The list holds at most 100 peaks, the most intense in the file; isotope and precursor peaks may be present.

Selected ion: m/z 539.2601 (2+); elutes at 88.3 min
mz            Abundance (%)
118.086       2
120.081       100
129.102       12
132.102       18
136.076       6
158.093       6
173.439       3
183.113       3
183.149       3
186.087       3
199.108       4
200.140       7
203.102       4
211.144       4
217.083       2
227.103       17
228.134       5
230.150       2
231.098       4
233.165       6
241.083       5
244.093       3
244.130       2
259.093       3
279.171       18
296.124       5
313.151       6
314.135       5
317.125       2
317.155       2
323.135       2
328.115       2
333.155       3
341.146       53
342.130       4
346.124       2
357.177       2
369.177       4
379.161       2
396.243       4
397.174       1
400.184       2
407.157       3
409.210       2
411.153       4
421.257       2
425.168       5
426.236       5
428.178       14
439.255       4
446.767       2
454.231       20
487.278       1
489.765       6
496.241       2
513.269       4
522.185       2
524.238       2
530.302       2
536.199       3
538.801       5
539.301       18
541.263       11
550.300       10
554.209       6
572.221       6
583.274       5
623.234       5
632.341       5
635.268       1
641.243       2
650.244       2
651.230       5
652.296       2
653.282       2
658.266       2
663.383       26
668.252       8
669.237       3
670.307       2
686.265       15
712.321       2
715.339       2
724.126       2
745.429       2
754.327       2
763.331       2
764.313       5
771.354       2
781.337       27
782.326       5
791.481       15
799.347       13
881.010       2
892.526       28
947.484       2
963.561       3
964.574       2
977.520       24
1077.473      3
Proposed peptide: QVEPESEFI (98%)
Modified residues: none | Theoretical neutral mass: 1076.5026 Da | Mass error: +2.8 ppm | Bonds covered: 7 of 8 | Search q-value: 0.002 | Measured neutral mass: 1076.506 Da | Order not shown by the fragments: Q1-V2
Annotated peaks:
| m/z | ion |
|---|---|
| 132.102 | y1 +I |
| 279.171 | y2 +F |
| 228.134 | b2 +QV |
| 357.177 | b3 +E |
| 454.231 | b4 +P |
| 583.274 | b5 +E |
| 670.307 | b6 +S |
| 799.347 | b7 +E |
| 652.296 | b6-H2O |
| 653.282 | b6-NH3 |
| 781.337 | b7-H2O |
| 782.326 | b7-NH3 |
| 200.140 | a2 |
| 426.236 | a4 |
| 771.354 | a7 |
| 296.124 | int. PES-H2O |
| 314.135 | int. PES |
| 328.115 | int. ESE-H2O |
| 346.124 | int. ESE |
| 120.081 | F immonium |
Probably co-isolated: NATKLERVF (2+, m/z 539.31): b2 186.087, y3 421.257, y4 550.300, y5 663.383, y6 791.481, y7 892.526, y8 963.561

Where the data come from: The analysed material came from Homo sapiens. There was no protease digestion in this experiment. Instrument: Orbitrap Fusion.